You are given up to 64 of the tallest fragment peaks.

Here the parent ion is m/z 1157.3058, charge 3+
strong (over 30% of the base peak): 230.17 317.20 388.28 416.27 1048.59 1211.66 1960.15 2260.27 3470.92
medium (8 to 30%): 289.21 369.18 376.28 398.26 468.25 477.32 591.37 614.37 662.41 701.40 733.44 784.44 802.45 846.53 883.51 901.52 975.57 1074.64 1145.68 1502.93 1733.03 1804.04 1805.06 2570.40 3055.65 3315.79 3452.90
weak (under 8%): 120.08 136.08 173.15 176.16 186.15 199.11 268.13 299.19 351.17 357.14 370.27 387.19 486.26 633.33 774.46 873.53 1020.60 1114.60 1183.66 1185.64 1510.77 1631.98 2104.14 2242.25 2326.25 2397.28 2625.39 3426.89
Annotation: [(120.08, "immonium F"), (136.08, "immonium Y"), (199.11, "internal PT"), (230.17, "intact tag"), (289.21, "a1"), (317.20, "b1"), (357.14, "internal PSDG"), (376.28, "y1"), (387.19, "internal PTST"), (388.28, "a2"), (398.26, "b2-H2O"), (416.27, "b2"), (477.32, "y2"), (486.26, "internal PTSTV"), (591.37, "y3"), (614.37, "b4"), (633.33, "internal PTSTVF"), (662.41, "y4"), (701.40, "b5"), (733.44, "y5"), (774.46, "a6"), (784.44, "b6-H2O"), (802.45, "b6"), (846.53, "y6"), (873.53, "a7"), (883.51, "b7-H2O"), (901.52, "b7"), (975.57, "y7"), (1020.60, "a8"), (1048.59, "b8"), (1074.64, "y8"), (1145.68, "y9"), (1183.66, "a9"), (1211.66, "b9"), (1502.93, "y10"), (1510.77, "b12"), (1631.98, "y11"), (1733.03, "y12"), (1960.15, "y15"), (2242.25, "y18-NH3")]
Likeliest peptide: (+229.16)-SVPTSTVFYPSDGVATEK(+229.16)AVELAANTK(+229.16)
How sure: 0.99
Mods: a TMT 6/10/11-plex tag on the N-terminus, a TMT 6/10/11-plex tag on K18 and a TMT 6/10/11-plex tag on K27
Molecular formula: C147[13C]12H256N33[15N]3O49
Theoretical neutral mass: 3468.8961 Da
Mass error: -0.1 ppm
Share of listed intensity explained: 72%
Backbone bonds with an ion: 21 of 26
Species: Homo sapiens
Precursor neutral mass: 3468.896 Da
Order not shown by the fragments: P3-T4, P10-D12, G13-A15

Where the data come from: Sample from Homo sapiens. The sample: strain: iPSC line with NKX2-1 GFP and SFTPC tdTomato reporters; material: iPSC-derived alveolar epithelial type 2 cells; genotype: doxycycline-inducible KRAS G12D in AAVS1; extract: whole proteome; tmt mix: doxycycline vs vehicle. Cleavage enzyme: trypsin. Instrument = Q Exactive HF-X. The peak lists were processed by MaxQuant, which moves fragments of known charge to their 1+ m/z.